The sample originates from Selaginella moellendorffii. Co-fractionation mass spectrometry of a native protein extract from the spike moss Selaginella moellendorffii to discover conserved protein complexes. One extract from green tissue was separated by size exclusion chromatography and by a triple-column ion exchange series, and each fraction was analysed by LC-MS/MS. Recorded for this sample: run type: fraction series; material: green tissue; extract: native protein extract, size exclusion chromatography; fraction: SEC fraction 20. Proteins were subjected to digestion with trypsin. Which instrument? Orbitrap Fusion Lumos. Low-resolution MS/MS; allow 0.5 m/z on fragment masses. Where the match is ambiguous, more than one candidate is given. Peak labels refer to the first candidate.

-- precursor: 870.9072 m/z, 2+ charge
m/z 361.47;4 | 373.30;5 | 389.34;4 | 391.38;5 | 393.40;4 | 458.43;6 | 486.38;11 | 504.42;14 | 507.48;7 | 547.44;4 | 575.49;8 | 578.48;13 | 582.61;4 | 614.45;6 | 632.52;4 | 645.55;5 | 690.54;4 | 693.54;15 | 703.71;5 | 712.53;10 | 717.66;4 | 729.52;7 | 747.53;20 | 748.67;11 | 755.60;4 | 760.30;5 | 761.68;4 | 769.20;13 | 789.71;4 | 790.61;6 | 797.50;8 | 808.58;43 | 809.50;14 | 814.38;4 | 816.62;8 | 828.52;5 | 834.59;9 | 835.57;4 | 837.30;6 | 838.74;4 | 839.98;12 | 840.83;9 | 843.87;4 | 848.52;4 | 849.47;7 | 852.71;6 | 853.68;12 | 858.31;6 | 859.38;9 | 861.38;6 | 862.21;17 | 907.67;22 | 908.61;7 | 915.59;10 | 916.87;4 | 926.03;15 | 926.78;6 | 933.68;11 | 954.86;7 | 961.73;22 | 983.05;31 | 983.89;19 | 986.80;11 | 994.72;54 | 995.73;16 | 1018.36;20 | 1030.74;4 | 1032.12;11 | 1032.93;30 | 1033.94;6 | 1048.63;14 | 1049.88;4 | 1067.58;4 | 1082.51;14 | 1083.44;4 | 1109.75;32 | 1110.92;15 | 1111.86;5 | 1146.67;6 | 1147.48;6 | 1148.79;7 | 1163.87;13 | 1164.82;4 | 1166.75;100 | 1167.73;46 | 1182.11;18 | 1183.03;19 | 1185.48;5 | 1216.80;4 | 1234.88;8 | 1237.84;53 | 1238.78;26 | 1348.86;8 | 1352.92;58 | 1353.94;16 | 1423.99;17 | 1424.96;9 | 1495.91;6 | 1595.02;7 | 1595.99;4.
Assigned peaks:
ion	m/z
y3	393.40
y4	507.48
y5	578.48
y6	693.54
y7	808.58
y8	907.67
y9	994.72
y10	1109.75
y11	1166.75
y12	1237.84
y13	1352.92
y14^2	712.53
y15^2	769.20
b4	389.34
b5	504.42
b6	575.49
b7	632.52
b8	747.53
b9	834.59
b10	933.68
b11	1048.63
b13	1234.88
b14	1348.86
b15	1495.91
b16	1595.02
y7-H2O	790.61
y11-H2O	1148.79
b5-H2O	486.38
b7-H2O	614.45
b8-H2O	729.52
b9-H2O	816.62
b10-H2O	915.59
b11-H2O	1030.74
b13-H2O	1216.80
a4	361.47
a6	547.44
precursor-H2O^2	862.21
b8+i	748.67
y7+i	809.50
b9+i	835.57
y8+i	908.61
y9+i	995.73
y10+i	1110.92
y11+i	1167.73
y12+i	1238.78
y13+i	1353.94
b16+i	1595.99
Top hit: FGLADAGDSVDDANFVK (99%)
Modified residues: none; Elemental formula: C76H113N19O28; Observed mass: 1739.800 Da